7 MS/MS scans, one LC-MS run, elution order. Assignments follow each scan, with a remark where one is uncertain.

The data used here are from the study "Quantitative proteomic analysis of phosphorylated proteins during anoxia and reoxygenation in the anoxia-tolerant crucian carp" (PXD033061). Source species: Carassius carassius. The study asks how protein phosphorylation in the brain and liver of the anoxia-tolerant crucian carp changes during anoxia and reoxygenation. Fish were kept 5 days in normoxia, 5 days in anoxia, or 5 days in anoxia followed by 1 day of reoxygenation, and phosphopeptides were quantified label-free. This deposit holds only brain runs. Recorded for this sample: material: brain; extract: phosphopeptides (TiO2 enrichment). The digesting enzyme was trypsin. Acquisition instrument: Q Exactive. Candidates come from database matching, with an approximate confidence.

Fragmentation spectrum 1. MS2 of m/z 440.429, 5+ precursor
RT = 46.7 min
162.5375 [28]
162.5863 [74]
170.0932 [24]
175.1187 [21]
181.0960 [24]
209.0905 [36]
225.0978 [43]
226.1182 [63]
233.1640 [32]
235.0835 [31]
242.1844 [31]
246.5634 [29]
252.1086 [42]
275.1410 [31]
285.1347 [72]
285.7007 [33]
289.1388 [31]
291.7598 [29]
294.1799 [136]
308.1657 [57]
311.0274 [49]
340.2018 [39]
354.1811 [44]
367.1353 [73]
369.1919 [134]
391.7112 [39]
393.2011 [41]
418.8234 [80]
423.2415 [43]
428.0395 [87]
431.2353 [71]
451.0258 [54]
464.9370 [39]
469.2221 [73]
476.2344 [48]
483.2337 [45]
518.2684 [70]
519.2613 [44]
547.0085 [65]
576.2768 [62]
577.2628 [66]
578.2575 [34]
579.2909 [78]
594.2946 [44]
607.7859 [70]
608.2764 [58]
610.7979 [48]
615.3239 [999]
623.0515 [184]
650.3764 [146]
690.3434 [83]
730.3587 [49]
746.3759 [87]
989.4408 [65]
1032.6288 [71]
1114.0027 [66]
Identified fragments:
242.1844: b2
294.1799: y2
308.1657: y5^2+
367.1353: DNH internal
431.2353: y3
518.2684: y4
607.7859: y10-17^2+
615.3239: y5
690.3434: b6-17
746.3759: y6
989.4408: y8
Peptide call: IKVDNHLFNKENMPSHFK, probability 90%
Calculated monoisotopic mass: 2197.1102 Da
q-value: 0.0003
Residues whose order the peaks leave open: I1-K2, V3-K10, E11-N12, F17-K18

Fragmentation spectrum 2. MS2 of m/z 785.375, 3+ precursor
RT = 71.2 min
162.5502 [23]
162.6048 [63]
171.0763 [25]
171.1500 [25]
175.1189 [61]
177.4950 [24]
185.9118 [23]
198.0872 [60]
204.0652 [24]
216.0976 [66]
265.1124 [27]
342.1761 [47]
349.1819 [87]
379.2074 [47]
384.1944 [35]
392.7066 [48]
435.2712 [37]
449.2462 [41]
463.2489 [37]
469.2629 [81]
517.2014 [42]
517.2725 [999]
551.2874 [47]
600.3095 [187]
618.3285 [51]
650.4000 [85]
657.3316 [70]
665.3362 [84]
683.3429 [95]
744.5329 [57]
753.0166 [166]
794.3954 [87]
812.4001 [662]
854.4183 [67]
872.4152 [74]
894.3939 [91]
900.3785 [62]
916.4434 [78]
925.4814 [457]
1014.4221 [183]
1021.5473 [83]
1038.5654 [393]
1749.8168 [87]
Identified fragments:
175.1189: y1
198.0872: NT-18 internal
216.0976: NT internal
349.1819: y3
379.2074: b4
463.2489: b9^2+
517.2725: y5
551.2874: b6
600.3095: y6-98
618.3285: b12-18^2+
665.3362: b7
794.3954: b8-18
812.4001: b8
900.3785: y8
916.4434: y10-98
925.4814: b9
1014.4221: y10
1021.5473: b10-17
1038.5654: b10
Peptide call: VAAHTANFLLNTSGGTTT(ph)PASSR, probability 80%; VAAHTANFLLNTSGGT(ph)TTPASSR, probability 10%; VAAHTANFLLNTSGGTT(ph)TPASSR, probability 5%
These differ only in where the modification sits.

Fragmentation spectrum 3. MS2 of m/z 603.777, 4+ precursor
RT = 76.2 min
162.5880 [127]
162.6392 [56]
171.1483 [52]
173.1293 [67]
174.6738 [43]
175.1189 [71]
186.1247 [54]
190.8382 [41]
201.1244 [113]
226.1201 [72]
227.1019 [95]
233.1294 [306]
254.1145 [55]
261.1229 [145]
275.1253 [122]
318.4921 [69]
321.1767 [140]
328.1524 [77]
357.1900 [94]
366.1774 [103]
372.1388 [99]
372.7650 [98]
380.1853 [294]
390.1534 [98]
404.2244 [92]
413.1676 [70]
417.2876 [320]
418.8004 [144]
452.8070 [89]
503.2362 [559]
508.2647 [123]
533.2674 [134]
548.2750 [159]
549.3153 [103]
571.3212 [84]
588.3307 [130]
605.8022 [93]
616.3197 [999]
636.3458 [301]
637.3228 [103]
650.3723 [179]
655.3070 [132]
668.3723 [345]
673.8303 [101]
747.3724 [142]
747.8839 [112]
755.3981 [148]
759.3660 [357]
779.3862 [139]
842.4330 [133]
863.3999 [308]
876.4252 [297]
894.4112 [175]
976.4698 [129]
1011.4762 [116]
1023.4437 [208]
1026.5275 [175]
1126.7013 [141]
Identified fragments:
275.1253: b2
321.1767: y3
357.1900: b6^2+
366.1774: HDI internal
372.1388: b3-18
390.1534: b3
503.2362: b4
548.2750: y11-98^2+
571.3212: y5
616.3197: b5
668.3723: y6
755.3981: y7
842.4330: y8
876.4252: b7
1026.5275: y10
Peptide call: HHDILPYIDDS(ph)PSSSPHLSSK, probability 98%
Calculated monoisotopic mass: 2411.0795 Da
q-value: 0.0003
Residues whose order the peaks leave open: I8-S11, P12-S13, H17-L18, S19-K21

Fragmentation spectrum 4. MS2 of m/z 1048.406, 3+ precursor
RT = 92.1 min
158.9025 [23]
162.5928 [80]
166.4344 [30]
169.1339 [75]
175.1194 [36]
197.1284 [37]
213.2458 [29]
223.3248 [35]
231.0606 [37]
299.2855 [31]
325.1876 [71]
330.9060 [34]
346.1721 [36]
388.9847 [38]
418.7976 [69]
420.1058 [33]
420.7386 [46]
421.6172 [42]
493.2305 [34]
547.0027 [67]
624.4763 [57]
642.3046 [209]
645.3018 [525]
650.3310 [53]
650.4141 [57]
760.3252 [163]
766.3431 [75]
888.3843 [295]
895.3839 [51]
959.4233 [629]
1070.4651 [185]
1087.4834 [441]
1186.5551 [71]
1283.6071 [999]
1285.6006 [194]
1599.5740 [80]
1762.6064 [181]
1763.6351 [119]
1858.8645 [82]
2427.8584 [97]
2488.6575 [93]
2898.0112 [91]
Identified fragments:
169.1339: PV-28 internal
175.1194: y1
197.1284: PV internal
231.0606: DD internal
325.1876: PVQ internal
642.3046: y11^2+
645.3018: y5
760.3252: y6
888.3843: y7
959.4233: y8
1070.4651: y9-17
1087.4834: y9
1186.5551: y10
1283.6071: y11
1599.5740: b13-98
Peptide call: S(ph)YTRFEEEDDDDDYPVQAQDGSYYR, probability 50%; SYT(ph)RFEEEDDDDDYPVQAQDGSYYR, probability 40%
These differ only in where the modification sits.

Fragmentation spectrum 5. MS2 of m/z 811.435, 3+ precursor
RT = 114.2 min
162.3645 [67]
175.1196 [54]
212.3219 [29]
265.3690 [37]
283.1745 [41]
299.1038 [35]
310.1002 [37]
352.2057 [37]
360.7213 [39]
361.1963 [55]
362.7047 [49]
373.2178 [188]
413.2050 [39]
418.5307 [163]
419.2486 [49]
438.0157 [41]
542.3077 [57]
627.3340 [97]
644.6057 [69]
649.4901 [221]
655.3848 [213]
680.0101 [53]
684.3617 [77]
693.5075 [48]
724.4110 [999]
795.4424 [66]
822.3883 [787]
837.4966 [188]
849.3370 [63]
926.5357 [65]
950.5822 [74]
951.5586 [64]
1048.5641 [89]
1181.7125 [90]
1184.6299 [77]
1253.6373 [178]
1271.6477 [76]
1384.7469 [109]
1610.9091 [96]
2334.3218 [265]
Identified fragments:
175.1196: y1
283.1745: PGK internal
362.7047: y7-98^2+
373.2178: y3
419.2486: y8-98^2+
542.3077: b6
627.3340: b13-18^2+
655.3848: b7
684.3617: b14-17^2+
724.4110: y7-98
795.4424: b9-18
822.3883: y7
837.4966: y8-98
926.5357: b10
950.5822: y9-98
1048.5641: y9
1184.6299: b12
1253.6373: b13-18
1271.6477: b13
1384.7469: b14
1610.9091: b16
Peptide call: RGSAIGIGTIEESLIIPGKS(ph)PTR, probability 90%
Calculated monoisotopic mass: 2431.2836 Da
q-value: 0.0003
Residues whose order the peaks leave open: R1-G6, G8-I10, P17-S20, P21-T22

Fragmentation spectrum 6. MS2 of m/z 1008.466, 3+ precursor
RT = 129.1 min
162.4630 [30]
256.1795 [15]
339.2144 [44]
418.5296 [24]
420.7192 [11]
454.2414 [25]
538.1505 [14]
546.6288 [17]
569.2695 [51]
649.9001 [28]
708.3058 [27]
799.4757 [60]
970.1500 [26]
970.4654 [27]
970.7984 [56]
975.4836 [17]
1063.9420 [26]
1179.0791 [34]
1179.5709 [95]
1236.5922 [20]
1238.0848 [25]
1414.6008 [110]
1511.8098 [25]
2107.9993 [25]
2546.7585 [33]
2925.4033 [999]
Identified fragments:
256.1795: b2
339.2144: b3-98
454.2414: b4-98
569.2695: b5-98
799.4757: y8
1179.0791: y21^2+
1236.5922: y22^2+
1414.6008: b12-98
1511.8098: y14
Peptide call: RVT(ph)DDARENEMDENLEQVGGIIGNLR, probability 60%

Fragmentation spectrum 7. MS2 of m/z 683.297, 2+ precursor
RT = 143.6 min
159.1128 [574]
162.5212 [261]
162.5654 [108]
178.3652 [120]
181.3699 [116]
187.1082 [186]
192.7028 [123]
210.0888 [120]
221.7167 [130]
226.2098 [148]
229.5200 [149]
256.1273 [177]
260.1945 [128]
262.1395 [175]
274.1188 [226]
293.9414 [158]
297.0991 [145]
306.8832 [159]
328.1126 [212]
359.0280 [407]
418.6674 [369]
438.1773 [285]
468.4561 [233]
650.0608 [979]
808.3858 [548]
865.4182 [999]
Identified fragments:
159.1128: a2
187.1082: b2
256.1273: b3-98
262.1395: y2
808.3858: y7
865.4182: y8
Peptide call: SVS(ph)FGGFGWVDK, probability 80%; S(ph)VSFGGFGWVDK, probability 10%
These differ only in where the modification sits.